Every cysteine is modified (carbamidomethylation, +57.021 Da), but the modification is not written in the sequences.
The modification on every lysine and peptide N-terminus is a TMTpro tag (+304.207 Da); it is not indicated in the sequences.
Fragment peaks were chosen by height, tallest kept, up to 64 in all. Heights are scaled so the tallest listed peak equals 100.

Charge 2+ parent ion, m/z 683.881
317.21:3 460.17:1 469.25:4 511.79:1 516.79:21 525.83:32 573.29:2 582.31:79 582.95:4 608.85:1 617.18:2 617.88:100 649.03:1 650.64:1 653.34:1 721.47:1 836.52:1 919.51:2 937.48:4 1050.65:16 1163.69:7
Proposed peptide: TLAMDTILAN - fairly confident, 90%
PTMs: only the fixed ones; Theoretical neutral mass: 1365.7498 Da; Explained intensity: 12%; Cleavages seen: 5 of 9; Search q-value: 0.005; Specificity: one end was not made by the enzyme; Order not fixed by the main ion series: T1-M4, A9-N10
Fragment annotation:
317.21 → y3
721.47 → b4
836.52 → b5
919.51 → b6-H2O
937.48 → b6
1050.65 → b7
1163.69 → b8

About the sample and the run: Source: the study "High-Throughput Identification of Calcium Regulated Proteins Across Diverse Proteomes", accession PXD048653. This sample is of Homo sapiens origin. Sample conditions: strain: HEK293T; material: cell lysate, soluble fraction after heating; treatment: thermal gradient 42-62 °C (PISA); fraction: 3. The digesting enzyme was trypsin. How were the spectra acquired? On Orbitrap Eclipse, using CID. MS2 resolution: low (0.5 m/z tolerance).